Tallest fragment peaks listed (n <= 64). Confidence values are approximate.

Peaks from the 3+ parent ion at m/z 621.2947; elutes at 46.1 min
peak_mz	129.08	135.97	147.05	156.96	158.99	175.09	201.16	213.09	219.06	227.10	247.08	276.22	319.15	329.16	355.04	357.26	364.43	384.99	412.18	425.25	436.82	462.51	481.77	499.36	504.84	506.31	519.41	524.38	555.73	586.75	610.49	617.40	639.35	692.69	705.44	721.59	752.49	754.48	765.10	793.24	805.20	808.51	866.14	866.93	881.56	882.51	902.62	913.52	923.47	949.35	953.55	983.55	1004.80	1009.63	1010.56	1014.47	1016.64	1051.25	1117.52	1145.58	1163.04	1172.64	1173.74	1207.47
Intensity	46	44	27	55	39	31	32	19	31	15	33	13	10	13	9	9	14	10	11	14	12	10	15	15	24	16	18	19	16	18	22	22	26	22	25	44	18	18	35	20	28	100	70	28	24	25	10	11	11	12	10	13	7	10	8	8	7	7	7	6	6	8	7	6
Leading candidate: MDSSGPDYKELDVHLR
Conf.: 99%
Mods: none; Calculated monoisotopic mass: 1860.8676 Da; Intensity explained: 51%; Cleavages seen: 13 of 15; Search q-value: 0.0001
Peak annotations:
135.97,Y immonium
156.96,y1-H2O
175.09,y1
213.09,y3^2
219.06,a2
247.08,b2
425.25,y3
462.51,y11^3
506.31,y4-H2O
524.38,y4
555.73,b10^2
586.75,y9^2
639.35,y5
692.69,y11^2
721.59,y12^2
752.49,y6
765.10,y13^2
808.51,y14^2
866.14,y15^2
881.56,y7
1009.63,y8
1010.56,y8 iso1
1172.64,y9
1173.74,y9 iso1

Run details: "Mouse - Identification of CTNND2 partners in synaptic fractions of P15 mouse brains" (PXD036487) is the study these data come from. Biological source: Mus musculus. Brain subcellular fractionation gave CHAPS-solubilised synaptic membranes; co-IP used anti-CTNND2 or IgG cross-linked to protein G magnetic beads; on-bead trypsin/LysC digestion; C18 StageTip desalting; LC-MS/MS on an Orbitrap Fusion. Experimental condition: strain: Swiss; material: brain synaptic membrane fraction; time: postnatal day 15. Enzyme used for proteolysis: trypsin. The instrument in this experiment was Orbitrap Fusion; ions were fragmented by HCD. MS2 resolution: low (0.5 m/z tolerance).